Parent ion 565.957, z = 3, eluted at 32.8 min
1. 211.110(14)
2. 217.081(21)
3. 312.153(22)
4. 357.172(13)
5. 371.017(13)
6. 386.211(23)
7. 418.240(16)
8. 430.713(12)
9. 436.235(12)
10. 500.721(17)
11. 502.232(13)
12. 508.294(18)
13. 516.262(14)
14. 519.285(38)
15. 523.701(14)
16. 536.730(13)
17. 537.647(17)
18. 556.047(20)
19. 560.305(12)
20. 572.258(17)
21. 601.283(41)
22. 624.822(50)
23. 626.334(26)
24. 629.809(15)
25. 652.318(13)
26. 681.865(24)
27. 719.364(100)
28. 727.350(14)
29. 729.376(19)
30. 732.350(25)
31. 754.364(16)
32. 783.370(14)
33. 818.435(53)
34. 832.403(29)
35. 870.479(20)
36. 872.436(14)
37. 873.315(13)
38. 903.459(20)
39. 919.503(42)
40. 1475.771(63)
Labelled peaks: 418.240 (y3 +DRK), 519.285 (y4 +T), 719.364 (y6 +AE), 818.435 (y7 +V), 560.305 (y10(2+) +SLT), 624.822 (y11(2+) +E), 1475.771 (y13 +NI), 729.376 (y13-H2O(2+))
Top candidate: GYNIESLTVAETDRK, 0.99
PTMs: none
Molecular formula: C72H118N20O27
Theoretical neutral mass: 1694.8475 Da
Explained intensity: 37%
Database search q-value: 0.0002
Species: Caulobacter vibrioides

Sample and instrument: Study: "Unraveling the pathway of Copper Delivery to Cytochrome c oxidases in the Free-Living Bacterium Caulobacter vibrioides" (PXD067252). The sample was prepared from Caulobacter vibrioides NA1000. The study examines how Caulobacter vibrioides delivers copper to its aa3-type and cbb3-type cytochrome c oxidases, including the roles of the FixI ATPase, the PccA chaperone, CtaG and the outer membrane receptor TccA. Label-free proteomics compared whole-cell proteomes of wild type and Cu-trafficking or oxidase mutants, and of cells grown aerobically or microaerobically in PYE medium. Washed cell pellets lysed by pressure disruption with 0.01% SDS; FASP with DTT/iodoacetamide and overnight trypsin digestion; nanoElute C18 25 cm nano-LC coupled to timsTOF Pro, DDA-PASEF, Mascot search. Conditions of this sample: strain: NA1000; material: whole cells. Cleaved with trypsin. The experiment used timsTOF Pro as its mass spectrometer.